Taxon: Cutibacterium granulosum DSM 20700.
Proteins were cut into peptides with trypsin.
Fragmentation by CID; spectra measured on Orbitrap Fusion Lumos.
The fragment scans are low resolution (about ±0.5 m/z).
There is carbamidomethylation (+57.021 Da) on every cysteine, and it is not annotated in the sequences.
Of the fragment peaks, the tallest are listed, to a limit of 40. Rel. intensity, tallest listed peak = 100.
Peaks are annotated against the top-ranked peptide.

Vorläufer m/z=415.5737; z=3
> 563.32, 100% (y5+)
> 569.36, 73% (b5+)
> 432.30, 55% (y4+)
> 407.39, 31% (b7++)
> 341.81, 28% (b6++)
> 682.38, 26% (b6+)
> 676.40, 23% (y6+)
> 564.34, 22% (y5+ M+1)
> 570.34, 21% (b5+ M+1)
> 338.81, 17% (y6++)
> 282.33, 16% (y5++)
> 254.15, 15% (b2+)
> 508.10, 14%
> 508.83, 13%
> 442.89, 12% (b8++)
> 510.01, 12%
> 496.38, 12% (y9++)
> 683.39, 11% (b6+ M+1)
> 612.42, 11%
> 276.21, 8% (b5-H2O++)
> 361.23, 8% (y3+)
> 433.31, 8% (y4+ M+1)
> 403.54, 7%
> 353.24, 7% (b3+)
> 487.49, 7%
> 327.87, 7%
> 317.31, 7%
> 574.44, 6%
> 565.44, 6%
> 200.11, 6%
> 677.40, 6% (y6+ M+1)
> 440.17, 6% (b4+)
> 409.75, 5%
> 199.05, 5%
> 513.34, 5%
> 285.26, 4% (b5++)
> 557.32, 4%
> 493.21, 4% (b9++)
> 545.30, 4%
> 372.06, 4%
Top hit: RPVSEIMATLK
Probability correct: 99%
PTMs: none
Calculated mass: 1243.6958 Da
Bonds covered: 8 of 10
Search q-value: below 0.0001
Protein match: Integral membrane protein (H641_05006, U1GFD7)
Position in protein: 5-15
Measured neutral mass: 1243.699 Da